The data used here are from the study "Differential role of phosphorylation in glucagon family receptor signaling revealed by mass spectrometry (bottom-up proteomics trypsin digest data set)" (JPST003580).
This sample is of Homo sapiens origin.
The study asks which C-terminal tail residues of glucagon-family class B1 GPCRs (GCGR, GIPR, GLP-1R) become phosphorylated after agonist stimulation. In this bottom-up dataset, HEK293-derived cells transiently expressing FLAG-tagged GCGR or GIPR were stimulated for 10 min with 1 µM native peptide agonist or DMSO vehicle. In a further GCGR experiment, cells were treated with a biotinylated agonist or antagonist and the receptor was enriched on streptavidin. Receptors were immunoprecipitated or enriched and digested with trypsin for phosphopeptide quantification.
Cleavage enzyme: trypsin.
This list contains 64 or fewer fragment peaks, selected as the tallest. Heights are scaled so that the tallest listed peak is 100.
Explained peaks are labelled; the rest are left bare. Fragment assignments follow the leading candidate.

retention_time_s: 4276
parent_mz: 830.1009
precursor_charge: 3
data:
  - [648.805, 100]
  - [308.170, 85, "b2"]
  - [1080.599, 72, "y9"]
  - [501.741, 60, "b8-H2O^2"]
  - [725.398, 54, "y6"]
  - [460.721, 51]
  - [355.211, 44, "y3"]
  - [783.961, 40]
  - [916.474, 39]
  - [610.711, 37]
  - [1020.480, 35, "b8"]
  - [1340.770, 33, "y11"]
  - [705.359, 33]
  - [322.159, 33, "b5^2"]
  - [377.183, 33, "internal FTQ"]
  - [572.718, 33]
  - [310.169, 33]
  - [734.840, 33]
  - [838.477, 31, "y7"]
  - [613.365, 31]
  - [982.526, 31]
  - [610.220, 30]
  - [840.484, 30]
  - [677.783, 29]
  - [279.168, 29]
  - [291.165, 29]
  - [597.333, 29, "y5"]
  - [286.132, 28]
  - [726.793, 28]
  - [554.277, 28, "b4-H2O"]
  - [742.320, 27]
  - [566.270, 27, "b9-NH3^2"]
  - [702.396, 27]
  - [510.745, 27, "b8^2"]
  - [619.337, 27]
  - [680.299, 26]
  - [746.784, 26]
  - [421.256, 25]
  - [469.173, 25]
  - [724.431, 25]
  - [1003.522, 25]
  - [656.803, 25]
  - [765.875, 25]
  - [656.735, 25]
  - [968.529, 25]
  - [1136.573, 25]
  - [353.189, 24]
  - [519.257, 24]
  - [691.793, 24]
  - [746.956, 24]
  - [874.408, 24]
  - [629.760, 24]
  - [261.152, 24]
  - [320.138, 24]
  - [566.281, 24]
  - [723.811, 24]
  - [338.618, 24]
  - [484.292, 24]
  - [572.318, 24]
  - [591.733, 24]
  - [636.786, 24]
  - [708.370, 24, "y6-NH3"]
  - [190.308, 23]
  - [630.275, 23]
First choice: [+57.0215]-HLTYAEFTQFLLEIQLEHAK
Confidence: 25%
Not ruled out: H[+57.0215]LTYAEFTQFLLEIQLEHAK [15%]; anything else [60%]